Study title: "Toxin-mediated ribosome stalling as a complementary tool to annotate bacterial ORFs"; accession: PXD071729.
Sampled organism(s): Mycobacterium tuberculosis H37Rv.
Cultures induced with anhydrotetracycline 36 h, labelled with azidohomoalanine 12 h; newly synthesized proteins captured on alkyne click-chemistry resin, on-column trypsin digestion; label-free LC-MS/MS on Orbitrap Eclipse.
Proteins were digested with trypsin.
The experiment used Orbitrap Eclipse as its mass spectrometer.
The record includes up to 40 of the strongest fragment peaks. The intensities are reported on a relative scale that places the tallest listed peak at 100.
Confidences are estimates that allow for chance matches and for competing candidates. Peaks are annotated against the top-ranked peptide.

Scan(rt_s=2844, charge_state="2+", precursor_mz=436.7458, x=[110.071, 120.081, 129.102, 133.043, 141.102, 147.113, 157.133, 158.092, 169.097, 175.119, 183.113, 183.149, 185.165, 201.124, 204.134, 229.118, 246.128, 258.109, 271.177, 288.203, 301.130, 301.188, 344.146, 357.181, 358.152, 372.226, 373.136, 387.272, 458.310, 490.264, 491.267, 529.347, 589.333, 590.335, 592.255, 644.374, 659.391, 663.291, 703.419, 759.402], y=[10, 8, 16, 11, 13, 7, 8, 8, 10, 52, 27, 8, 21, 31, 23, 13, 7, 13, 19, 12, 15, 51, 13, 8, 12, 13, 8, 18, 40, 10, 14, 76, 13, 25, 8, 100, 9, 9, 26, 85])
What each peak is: y1-NH3 (158.09) | y1 (175.12) | a2 (201.12) | b2 (229.12) | int. DAA (258.11) | y2-NH3 (271.18) | y2 (288.20) | b3 (344.15) | int. DAAV (357.18) | int. DDAA (373.14) | y3 (387.27) | y4 (458.31) | y5 (529.35) | y6 (644.37) | y7 (759.40)
Plausible peptides:
- LDDAAVIR (99%)
Modified residues: none
Monoisotopic mass: 871.4763 Da
Share of listed intensity explained: 57%
Bond coverage: 7 of 7
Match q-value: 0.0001
Neutral mass: 871.477 Da
Stretches of unproven order: none
Probable second peptide in the scan: YHGYAAC(cam)LAPGK [z=3] - y1 (147.11) | y2 (204.13) | b2 (301.13) | y3 (301.19) | b3 (358.15) | y4 (372.23) | b5 (592.26) | b6 (663.29)